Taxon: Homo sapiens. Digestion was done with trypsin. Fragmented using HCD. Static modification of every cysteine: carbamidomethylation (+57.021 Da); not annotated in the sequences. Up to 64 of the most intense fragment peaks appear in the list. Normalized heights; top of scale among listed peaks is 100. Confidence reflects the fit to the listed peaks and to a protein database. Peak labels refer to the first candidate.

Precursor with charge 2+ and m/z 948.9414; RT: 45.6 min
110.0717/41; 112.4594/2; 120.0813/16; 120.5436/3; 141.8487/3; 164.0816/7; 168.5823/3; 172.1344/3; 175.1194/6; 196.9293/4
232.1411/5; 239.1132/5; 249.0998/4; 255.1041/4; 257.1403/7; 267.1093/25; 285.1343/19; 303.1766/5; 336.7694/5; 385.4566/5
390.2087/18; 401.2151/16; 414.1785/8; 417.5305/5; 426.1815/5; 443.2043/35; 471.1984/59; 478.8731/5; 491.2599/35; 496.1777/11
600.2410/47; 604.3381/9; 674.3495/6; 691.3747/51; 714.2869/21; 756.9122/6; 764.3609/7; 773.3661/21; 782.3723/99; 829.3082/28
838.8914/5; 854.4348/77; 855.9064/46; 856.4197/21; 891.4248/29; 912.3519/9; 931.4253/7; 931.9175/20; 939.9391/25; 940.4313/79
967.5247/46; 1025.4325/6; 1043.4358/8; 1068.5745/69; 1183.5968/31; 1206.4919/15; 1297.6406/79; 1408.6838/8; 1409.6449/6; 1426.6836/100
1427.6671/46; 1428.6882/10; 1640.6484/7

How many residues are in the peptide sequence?
Residues: 17.

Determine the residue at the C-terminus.
Arginine (R)

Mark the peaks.
1426.6836 is y13, 782.3723 is y14²⁺, 1297.6406 is y12, 940.4313 is p-NH3²⁺, 854.4348 is y8, 1068.5745 is y10, 471.1984 is b4, 691.3747 is y7, 600.2410 is b5, 855.9064 is y15²⁺, 967.5247 is y9, 110.0717 is imm(H), 443.2043 is a4, 491.2599 is y5, 1183.5968 is y11, 891.4248 is y16²⁺, 829.3082 is b7, 267.1093 is internal HE, 939.9391 is p-H2O²⁺, 714.2869 is b6, 773.3661 is y14-H2O²⁺, 285.1343 is internal FH, 390.2087 is y4, 120.0813 is imm(F), 1206.4919 is b10, 496.1777 is internal HEND, 912.3519 is b8-H2O, 604.3381 is y6, 1043.4358 is b9, 1408.6838 is y13-H2O, 414.1785 is internal FHE, 257.1403 is internal FH-CO, 175.1194 is y1, 1025.4325 is b9-H2O, 1409.6449 is y13-NH3, 674.3495 is y7-NH3, 239.1132 is internal HE-CO, 232.1411 is y2, 303.1766 is y3, 249.0998 is internal HE-H2O

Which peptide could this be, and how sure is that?
N[+0.9840]AFHENDTIYSLTSAGR, 99%

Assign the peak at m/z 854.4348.
m/z 854.4348: y8, the last 8 residues (YSLTSAGR), charge 1+.

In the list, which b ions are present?
b4, b5, b6, b7, b9 and b10.

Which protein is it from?
Cytochrome P450 4A22 (CYP4A22, Q5TCH4), residues 234 to 250.